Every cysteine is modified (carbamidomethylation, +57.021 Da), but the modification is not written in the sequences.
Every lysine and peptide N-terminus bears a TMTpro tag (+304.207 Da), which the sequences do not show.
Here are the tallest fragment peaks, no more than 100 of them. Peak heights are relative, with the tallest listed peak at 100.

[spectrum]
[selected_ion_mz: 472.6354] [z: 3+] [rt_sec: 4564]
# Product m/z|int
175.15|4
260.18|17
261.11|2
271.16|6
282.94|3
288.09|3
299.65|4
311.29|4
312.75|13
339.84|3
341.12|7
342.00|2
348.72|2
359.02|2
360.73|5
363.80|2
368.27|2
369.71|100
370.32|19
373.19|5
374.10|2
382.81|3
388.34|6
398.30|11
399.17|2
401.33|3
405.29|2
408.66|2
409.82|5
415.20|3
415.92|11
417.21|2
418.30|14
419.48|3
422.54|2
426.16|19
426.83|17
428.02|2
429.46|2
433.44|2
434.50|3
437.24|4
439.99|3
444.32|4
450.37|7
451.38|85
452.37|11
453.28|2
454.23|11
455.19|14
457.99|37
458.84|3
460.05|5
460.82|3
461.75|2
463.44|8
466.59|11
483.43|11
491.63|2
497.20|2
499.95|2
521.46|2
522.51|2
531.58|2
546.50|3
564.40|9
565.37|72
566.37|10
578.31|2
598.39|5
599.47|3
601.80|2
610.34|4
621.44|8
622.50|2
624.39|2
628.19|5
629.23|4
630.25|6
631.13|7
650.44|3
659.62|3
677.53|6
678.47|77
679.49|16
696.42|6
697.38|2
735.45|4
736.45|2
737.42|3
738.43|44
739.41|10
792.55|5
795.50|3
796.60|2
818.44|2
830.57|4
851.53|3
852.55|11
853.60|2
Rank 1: LFMVAVK
ID confidence: more likely than not
Matched peaks: 398.30 b4²⁺; 418.30 b1; 419.48 b1 M+1; 426.16 y5²⁺; 451.38 y1; 452.37 y1 M+1; 466.59 precursor-H2O³⁺; 483.43 b6²⁺; 565.37 b2; 566.37 b2 M+1; 621.44 y3; 622.50 y3 M+1; 678.47 b3-H2O; 679.49 b3-H2O M+1; 696.42 b3; 697.38 b3 M+1; 795.50 b4; 796.60 b4 M+1; 851.53 y5

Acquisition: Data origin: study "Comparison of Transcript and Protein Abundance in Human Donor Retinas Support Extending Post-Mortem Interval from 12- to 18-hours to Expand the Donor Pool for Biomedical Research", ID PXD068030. The origin of the sample is Homo sapiens. Sample details: material: retina (macular punch inferior to fovea); mixed in multiplex: post-mortem interval 12 h and 18 h, 7 donors; fraction: high pH fraction 40% acetonitrile. Protein cleavage by trypsin. Acquisition details: instrument Orbitrap Eclipse, fragmentation CID. Fragment masses are of low resolution, good to about 0.5 m/z.